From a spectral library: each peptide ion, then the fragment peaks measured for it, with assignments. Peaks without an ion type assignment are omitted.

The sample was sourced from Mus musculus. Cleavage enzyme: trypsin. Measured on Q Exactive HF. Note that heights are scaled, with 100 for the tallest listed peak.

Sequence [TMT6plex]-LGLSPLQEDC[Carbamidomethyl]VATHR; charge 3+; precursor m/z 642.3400
101.07 14 immonium Q
102.06 13 immonium E
110.07 16 immonium H
133.04 12 immonium C(cam)
158.09 8 y1-NH3
175.12 38 y1
230.17 100 cleaved tag
343.25 8 b1
400.28 28 b2
484.27 11 y4
485.37 8 a3
513.36 24 b3
572.40 7 a4
582.38 28 b4-H2O
600.39 45 b4
743.37 12 y6
782.54 7 a6
810.53 7 b6
858.39 8 y7
987.43 9 y8
Chance of being right: 0.90

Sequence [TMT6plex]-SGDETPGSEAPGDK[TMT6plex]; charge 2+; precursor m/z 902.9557
155.08 4 int. PG
224.10 3 int. PGS-H2O
230.17 100 cleaved tag
242.11 4 int. PGS
270.11 3 int. PGD
289.21 7 a1
317.20 9 b1
371.16 5 int. PGSE
374.22 6 b2
376.28 78 y1
442.19 4 int. PGSEA
489.25 74 b3
491.30 5 y2
548.32 6 y3
590.30 16 a4
618.29 38 b4
645.38 75 y4
691.35 22 a5
701.33 4 b5-H2O
716.42 19 y5
719.34 30 b5
845.46 3 y6
873.42 5 b7
942.44 2 b8-H2O
960.45 6 b8
989.51 2 y8
1061.50 5 a9
1071.48 4 b9-H2O
1086.56 20 y9
1089.49 16 b9
1132.53 3 a10
1160.53 10 b10
1429.63 4 b13
1430.63 4 b13 M+1
Chance of being right: 0.99

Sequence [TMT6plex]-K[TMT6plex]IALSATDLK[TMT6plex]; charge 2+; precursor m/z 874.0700
230.17 100 cleaved tag
376.28 31 y1
489.36 41 y2
559.43 11 a1
587.43 38 b1
604.39 5 y3
629.89 5 b8²⁺
672.52 6 a2
700.51 15 b2
705.44 5 y4
743.55 4 a3
771.55 18 b3
776.47 4 y5
856.64 3 a4
863.51 6 y6
865.06 4 precursor-H2O²⁺
884.64 10 b4
943.68 3 a5
953.66 2 b5-H2O
971.67 9 b5
976.59 5 y7
1042.71 5 b6
1047.63 6 y8
1143.75 3 b7
1160.71 6 y9
1258.78 25 b8
1371.87 3 b9
Chance of being right: 0.99

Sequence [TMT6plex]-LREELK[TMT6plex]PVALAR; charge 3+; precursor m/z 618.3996
112.09 6 immonium R-NH3
158.09 9 y1-NH3
175.12 42 y1
229.13 4 y2-NH3
230.17 100 cleaved tag
268.17 6 int. PVA
315.26 8 a1
343.26 6 b1
600.40 5 a3
605.39 6 b6-H2O²⁺
605.88 10 b6-NH3²⁺
611.38 4 b3-NH3
612.73 7 precursor-NH3³⁺
614.40 7 b6²⁺
626.40 9 y6
703.95 6 b8-NH3²⁺
712.46 6 b8²⁺
739.46 4 b9-NH3²⁺
739.97 4 b9-NH3²⁺ M+1
740.42 5 b4-NH3
747.98 7 b9²⁺
748.48 7 b9²⁺ M+1
757.45 5 b4
870.53 4 b5
Chance of being right: 0.99

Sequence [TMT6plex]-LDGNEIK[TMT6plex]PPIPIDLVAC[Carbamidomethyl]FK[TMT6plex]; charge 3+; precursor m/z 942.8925
102.06 4 immonium E
120.08 15 immonium F
183.15 8 int. PI-CO
195.11 4 int. PP
211.15 6 int. PI
230.17 100 cleaved tag
244.09 4 int. NE
308.20 7 int. PPI
315.26 7 a1
326.17 16 int. PID
343.25 10 b1
376.28 33 y1
439.26 7 int. IPID
458.28 25 b2
523.35 12 y2
614.87 49 b7²⁺
629.35 8 b4
633.36 6 int. PPIPID
663.40 16 b8²⁺
683.38 18 y3
730.40 8 a5
754.41 21 y4
758.39 26 b5
768.47 12 b10²⁺
768.97 13 b10²⁺ M+1
771.46 6 y16³⁺
843.48 4 a6
853.48 10 y5
871.47 16 b6
931.05 8 b13²⁺
966.57 13 y6
1081.59 7 y7
1200.74 5 a7
1228.73 11 b7
1291.73 22 y9
1598.93 5 y12
Chance of being right: 0.99